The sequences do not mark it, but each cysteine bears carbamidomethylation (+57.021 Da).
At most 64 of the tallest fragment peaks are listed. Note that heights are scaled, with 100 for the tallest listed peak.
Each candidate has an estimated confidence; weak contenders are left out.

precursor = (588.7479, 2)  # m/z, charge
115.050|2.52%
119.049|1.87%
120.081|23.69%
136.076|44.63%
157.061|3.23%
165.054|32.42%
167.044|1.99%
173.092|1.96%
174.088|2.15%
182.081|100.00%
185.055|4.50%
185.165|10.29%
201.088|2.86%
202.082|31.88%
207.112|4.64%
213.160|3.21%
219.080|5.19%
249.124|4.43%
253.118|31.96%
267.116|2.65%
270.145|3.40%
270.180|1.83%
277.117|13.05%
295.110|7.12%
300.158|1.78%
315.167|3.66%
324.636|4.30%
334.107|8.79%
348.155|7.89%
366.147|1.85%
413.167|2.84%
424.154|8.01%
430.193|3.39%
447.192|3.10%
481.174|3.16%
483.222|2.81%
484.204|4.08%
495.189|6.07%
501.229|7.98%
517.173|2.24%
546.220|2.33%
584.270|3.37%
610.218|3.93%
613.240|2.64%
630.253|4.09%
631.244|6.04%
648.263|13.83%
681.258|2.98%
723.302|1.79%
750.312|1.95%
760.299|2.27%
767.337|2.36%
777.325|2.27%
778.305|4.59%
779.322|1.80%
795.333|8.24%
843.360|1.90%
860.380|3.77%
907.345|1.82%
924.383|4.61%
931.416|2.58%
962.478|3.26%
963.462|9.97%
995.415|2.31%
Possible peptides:
1. SNIDAM(ox)FEAY (prob. 99%)
PTMs: oxidation on M6; Formula: C51H73N11O19S; Precursor error: +0.6 ppm; Matched intensity: 79%; Bonds covered: 8 of 9; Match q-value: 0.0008; Precursor neutral mass: 1175.481 Da; Order not fixed by the main ion series: S1-N2
Marked peaks: 182.081 = y1, 253.118 = y2, 202.082 = b2, 315.167 = b3, 430.193 = b4, 501.229 = b5, 648.263 = b6, 795.333 = b7, 924.383 = b8, 995.415 = b9, 185.055 = b2-NH3, 413.167 = b4-NH3, 483.222 = b5-H2O, 484.204 = b5-NH3, 584.270 = b6-CH4SO, 630.253 = b6-H2O, 631.244 = b6-NH3, 777.325 = b7-H2O, 778.305 = b7-NH3, 860.380 = b8-CH4SO, 907.345 = b8-NH3, 931.416 = b9-CH4SO, 174.088 = a2, 767.337 = a7, 173.092 = internal EA-CO, 201.088 = internal EA, 219.080 = internal AM(ox), 249.124 = internal FE-CO, 267.116 = internal M(ox)F-CO, 277.117 = internal FE, 295.110 = internal M(ox)F, 300.158 = internal IDA, 334.107 = internal DAM(ox), 348.155 = internal FEA, 366.147 = internal AM(ox)F, 424.154 = internal M(ox)FE, 447.192 = internal IDAM(ox), 481.174 = internal DAM(ox)F, 495.189 = internal AM(ox)FE, 120.081 = Imm-F, 136.076 = Imm-Y

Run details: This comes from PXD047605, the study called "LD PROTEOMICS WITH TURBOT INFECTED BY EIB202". Organism of origin: Scophthalmus maximus. Sample conditions: material: liver lipid droplets; time: 48 hours post-injection; treatment: PBS injection (control). Protein digestion was performed with trypsin. Fragment spectra were generated by HCD and measured on Q Exactive HF.